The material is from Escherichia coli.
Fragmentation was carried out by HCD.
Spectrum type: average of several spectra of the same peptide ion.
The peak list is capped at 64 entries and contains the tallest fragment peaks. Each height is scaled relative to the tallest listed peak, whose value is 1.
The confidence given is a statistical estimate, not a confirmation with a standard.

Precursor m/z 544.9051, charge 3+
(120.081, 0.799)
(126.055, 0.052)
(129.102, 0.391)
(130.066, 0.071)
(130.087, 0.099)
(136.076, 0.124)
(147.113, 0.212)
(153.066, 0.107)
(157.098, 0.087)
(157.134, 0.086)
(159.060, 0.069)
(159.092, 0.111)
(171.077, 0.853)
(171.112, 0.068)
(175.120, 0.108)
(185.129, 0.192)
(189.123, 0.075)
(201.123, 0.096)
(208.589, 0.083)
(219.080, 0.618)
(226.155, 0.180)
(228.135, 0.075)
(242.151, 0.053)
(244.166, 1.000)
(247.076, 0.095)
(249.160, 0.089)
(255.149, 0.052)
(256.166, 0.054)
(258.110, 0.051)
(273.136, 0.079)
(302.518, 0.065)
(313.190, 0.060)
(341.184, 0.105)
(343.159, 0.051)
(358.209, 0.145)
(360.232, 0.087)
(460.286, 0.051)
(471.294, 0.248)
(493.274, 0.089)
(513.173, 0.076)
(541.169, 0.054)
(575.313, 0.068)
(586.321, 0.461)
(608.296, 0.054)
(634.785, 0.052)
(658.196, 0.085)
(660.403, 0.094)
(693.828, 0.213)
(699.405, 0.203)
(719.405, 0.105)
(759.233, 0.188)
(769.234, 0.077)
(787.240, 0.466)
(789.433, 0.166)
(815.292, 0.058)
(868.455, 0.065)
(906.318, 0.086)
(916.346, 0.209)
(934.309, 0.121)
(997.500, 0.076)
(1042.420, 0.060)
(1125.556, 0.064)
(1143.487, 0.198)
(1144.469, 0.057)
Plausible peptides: {"DMTC[Carbamidomethyl]QEFIDLNPK plus a sodium ion in place of a proton (+21.982 Da), site not determined": "high"}
Taxon: Escherichia coli
Labelled peaks: 120.081 = F immonium, 129.102 = y1-H2O, 130.087 = y1-NH3, 147.113 = y1, 219.080 = a2, 226.155 = y2-H2O, 228.135 = int LN, 244.166 = y2, 247.076 = b2, 341.184 = y3-NH3, 343.159 = int DLN, 358.209 = y3, 471.294 = y4, 541.169 = int TC[Carbamidomethyl]QE[Cation:Na], 586.321 = y5, 634.785 = y10-NH3++, 693.828 = y11++, 699.405 = y6, 759.233 = a6, 769.234 = b6-H2O, 787.240 = b6, 906.318 = a7, 934.309 = b7, 997.500 = y8, 1125.556 = y9